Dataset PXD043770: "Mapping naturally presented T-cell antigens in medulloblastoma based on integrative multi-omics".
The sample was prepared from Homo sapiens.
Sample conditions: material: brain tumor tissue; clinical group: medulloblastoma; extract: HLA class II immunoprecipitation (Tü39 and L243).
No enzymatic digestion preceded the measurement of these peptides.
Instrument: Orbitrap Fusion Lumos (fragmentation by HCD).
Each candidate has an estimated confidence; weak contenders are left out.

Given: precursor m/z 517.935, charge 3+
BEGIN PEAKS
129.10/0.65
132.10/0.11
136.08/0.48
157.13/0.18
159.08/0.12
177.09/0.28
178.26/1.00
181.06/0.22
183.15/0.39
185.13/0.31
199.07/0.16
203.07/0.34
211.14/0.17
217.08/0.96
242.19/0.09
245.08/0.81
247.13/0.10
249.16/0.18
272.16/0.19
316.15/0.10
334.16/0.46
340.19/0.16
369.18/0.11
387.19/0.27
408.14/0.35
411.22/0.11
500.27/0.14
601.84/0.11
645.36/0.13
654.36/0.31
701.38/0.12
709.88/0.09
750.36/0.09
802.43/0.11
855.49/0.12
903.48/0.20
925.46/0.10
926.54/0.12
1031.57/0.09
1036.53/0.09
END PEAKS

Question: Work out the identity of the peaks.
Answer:
m/z 177.09: y2
m/z 701.38: y7
m/z 802.43: y8
m/z 903.48: y9
m/z 1031.57: y10
m/z 654.36: y12++
m/z 245.08: b2
m/z 408.14: b3
m/z 750.36: b6
m/z 1036.53: b9
m/z 159.08: y2-H2O
m/z 645.36: y12-H2O++
m/z 709.88: y13-H2O++
m/z 217.08: a2
m/z 183.15: int(PI-CO)
m/z 211.14: int(PI)
m/z 242.19: int(LK)
m/z 340.19: int(PIE)
m/z 411.22: int(PIEA)
m/z 136.08: imm Y

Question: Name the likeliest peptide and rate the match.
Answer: DEYLKTTGKPIEAS
Confidence: almost certain, 99%

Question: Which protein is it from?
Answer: Annexin A6 (ANXA6, P08133), residues 216 to 229.

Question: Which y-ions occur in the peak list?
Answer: y2, y7, y8, y9, y10 and y12.

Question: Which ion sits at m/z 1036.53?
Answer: Ion b9 is the peak at m/z 1036.53: the first 9 residues (DEYLKTTGK), charge 1+.

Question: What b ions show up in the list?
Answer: b2, b3, b6 and b9.